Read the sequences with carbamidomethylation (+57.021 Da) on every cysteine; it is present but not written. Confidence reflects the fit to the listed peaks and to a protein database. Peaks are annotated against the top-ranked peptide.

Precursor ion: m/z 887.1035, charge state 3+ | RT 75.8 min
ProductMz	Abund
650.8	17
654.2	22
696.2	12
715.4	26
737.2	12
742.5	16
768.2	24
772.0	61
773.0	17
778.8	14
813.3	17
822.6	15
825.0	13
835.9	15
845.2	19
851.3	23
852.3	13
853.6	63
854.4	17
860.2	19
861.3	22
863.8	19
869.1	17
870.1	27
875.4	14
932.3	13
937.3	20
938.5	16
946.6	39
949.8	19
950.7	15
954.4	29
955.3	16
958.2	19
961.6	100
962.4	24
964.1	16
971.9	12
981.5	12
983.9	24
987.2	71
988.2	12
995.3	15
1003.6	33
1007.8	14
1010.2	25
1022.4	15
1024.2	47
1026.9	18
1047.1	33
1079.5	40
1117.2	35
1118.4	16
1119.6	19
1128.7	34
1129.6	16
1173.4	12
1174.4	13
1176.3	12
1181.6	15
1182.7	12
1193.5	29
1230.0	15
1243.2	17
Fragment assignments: 654.2 is y5, 768.2 is y6 +N, 954.4 is y7 +W, 1117.2 is y8 +Y, 971.9 is y15^2+, 650.8 is b12^2+, 715.4 is b13^2+ +E, 772.0 is b14^2+ +L, 853.6 is b15^2+ +Y, 946.6 is b16^2+ +W, 1003.6 is b17^2+ +N, 1047.1 is b18^2+ +S, 1128.7 is b19^2+ +Y, 1243.2 is b21^2+ +NN[+0.9840], 955.3 is y7 M+1
Sequence: GIIQHAPNLENIELYWNSYNN[+0.9840]R [tentative]; or GIIQHAPNLENIELYWNSYN[+0.9840]NR [speculative]; or GIIQHAPNLENIELYWNSYNNR[+0.9840] [speculative]
Positional isomers that this scan does not fully resolve.

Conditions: The digesting enzyme was trypsin. The technique used to fragment the peptides was CID. Fragment m/z values are accurate only to about 0.5.